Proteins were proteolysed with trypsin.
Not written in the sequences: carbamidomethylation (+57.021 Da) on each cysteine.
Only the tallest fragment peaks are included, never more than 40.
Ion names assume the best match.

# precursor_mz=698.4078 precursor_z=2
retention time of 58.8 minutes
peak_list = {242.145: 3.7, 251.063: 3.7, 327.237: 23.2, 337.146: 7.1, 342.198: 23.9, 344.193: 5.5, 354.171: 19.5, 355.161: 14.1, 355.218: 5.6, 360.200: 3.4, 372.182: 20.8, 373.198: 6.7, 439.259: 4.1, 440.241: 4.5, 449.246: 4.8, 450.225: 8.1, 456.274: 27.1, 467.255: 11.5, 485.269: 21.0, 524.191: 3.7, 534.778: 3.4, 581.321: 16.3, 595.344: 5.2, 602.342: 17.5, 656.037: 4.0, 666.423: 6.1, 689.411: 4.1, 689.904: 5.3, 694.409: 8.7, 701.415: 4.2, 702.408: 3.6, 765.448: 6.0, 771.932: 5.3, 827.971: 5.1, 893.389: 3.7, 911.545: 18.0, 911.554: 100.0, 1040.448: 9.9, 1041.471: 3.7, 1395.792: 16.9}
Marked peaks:
| m/z | ion |
|---|---|
| 342.198 | y7-H2O 2+ |
| 354.171 | b4-H2O |
| 355.161 | b4-NH3 |
| 372.182 | b4 |
| 456.274 | y9 2+ |
| 467.255 | b5-H2O |
| 485.269 | b5 |
| 581.321 | int. PIVAEA |
| 602.342 | y6 |
| 689.411 | parent-H2O 2+ |
| 689.904 | parent-NH3 2+ |
| 701.415 | y7 |
| 911.554 | y9 |
Suggested sequence: INGSIPIVAEAIAK
Posterior probability: 90%
Calculated mass: 1394.8133 Da
Precursor error: -8.8 ppm
Explained intensity: 61%
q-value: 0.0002
Residues whose order the peaks leave open: I1-S4, P6-I7, A9-K14